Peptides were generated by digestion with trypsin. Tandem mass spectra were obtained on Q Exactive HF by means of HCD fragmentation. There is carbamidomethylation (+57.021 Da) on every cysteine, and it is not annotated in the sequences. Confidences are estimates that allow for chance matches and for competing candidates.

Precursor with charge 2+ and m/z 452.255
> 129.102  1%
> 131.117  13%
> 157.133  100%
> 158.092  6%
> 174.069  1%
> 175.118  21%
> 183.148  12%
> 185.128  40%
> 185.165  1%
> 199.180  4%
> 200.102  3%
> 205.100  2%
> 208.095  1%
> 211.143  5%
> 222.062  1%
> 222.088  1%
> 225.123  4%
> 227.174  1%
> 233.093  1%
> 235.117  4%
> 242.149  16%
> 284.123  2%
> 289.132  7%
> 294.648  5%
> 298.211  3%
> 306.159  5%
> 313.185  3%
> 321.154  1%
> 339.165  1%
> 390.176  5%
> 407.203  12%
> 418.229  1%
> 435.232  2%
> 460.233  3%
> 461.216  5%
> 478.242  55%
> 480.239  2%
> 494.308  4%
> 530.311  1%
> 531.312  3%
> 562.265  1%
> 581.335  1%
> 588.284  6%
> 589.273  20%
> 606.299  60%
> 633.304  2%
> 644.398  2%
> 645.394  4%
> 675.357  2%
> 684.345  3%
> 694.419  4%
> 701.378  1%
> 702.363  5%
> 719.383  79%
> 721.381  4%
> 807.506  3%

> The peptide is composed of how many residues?
A total of 8 residues.

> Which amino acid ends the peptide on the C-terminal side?
Residue: arginine (R).

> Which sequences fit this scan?
AILQATMR
Confidence: very strong
Next best: none

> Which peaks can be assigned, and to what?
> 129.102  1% ?
> 131.117  13% ?
> 157.133  100% a2
> 158.092  6% y1-NH3
> 174.069  1% ?
> 175.118  21% y1
> 183.148  12% ?
> 185.128  40% b2
> 185.165  1% ?
> 199.180  4% int. IL-CO
> 200.102  3% int. QA
> 205.100  2% int. TM-CO
> 208.095  1% ?
> 211.143  5% ?
> 222.062  1% ?
> 222.088  1% ?
> 225.123  4% ?
> 227.174  1% int. IL
> 233.093  1% int. TM
> 235.117  4% ?
> 242.149  16% int. LQ
> 284.123  2% ?
> 289.132  7% y2-NH3
> 294.648  5% y5-H2O^2
> 298.211  3% b3
> 306.159  5% y2
> 313.185  3% int. LQA
> 321.154  1% ?
> 339.165  1% ?
> 390.176  5% y3-NH3
> 407.203  12% y3
> 418.229  1% ?
> 435.232  2% ?
> 460.233  3% y4-H2O
> 461.216  5% y4-NH3
> 478.242  55% y4
> 480.239  2% ?
> 494.308  4% ?
> 530.311  1% ?
> 531.312  3% ?
> 562.265  1% ?
> 581.335  1% ?
> 588.284  6% y5-H2O
> 589.273  20% y5-NH3
> 606.299  60% y5
> 633.304  2% ?
> 644.398  2% ?
> 645.394  4% ?
> 675.357  2% ?
> 684.345  3% ?
> 694.419  4% ?
> 701.378  1% y6-H2O
> 702.363  5% y6-NH3
> 719.383  79% y6
> 721.381  4% ?
> 807.506  3% ?